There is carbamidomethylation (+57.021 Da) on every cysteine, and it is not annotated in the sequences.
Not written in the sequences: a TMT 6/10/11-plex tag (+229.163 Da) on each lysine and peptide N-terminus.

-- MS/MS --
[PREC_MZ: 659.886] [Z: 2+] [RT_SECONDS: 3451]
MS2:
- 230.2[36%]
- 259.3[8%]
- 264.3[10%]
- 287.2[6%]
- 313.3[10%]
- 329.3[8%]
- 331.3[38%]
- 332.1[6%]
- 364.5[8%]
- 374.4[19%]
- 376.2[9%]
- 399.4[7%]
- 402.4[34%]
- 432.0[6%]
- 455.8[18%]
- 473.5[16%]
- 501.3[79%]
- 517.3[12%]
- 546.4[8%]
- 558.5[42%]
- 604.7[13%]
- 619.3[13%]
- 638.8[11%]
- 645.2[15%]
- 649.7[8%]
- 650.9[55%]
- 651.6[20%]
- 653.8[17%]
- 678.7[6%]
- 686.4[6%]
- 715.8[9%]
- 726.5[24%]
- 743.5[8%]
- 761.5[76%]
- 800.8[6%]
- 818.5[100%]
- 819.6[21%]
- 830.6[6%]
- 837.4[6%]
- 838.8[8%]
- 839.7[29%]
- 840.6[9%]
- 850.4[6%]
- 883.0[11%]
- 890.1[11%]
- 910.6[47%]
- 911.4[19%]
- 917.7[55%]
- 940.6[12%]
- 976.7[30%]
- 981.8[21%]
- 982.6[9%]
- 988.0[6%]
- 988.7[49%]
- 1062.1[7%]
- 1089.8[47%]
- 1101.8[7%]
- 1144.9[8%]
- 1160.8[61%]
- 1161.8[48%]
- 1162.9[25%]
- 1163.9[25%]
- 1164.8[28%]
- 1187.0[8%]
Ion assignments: {"b1": 331.3, "a2": 374.4, "b2": 402.4, "a3": 473.5, "b3": 501.3, "b4": 558.5, "precursor-H2O++": 650.9, "b6": 726.5, "y7-H2O": 743.5, "y7": 761.5, "y8": 818.5, "y8 13C": 819.6, "b7": 839.7, "b7 13C": 840.6, "b8": 910.6, "y9": 917.7, "b9": 981.8, "b9 13C": 982.6, "y10": 988.7, "b10": 1144.9}
Proposed peptide: TAVGPALAAYR
Match confidence: near certain
Formula: C57[13C]4H100N15[15N]O16; Calculated monoisotopic mass: 1317.7608 Da; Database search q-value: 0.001; Species: Mus musculus; Observed mass: 1317.757 Da; Order not shown by the fragments: P5-A6

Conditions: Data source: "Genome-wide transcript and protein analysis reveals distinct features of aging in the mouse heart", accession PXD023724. Origin (species): Mus musculus. Cross-sectional aging study of hearts from genetically diverse Diversity Outbred mice at 6, 12 and 18 months of age, combining transcriptome and TMT proteome data to find age-related changes and genetic loci modulating them. Ten mice of mixed age and sex were labelled per TMT 10-plex batch, and each batch was fractionated. Sample conditions: strain: Diversity Outbred; material: heart; mixed in run: 10 mice of ages 6, 12 and 18 months, both sexes. Proteolysis: trypsin. Instrument: Orbitrap Fusion, CID. Expect fragment mass errors of up to 0.5 m/z.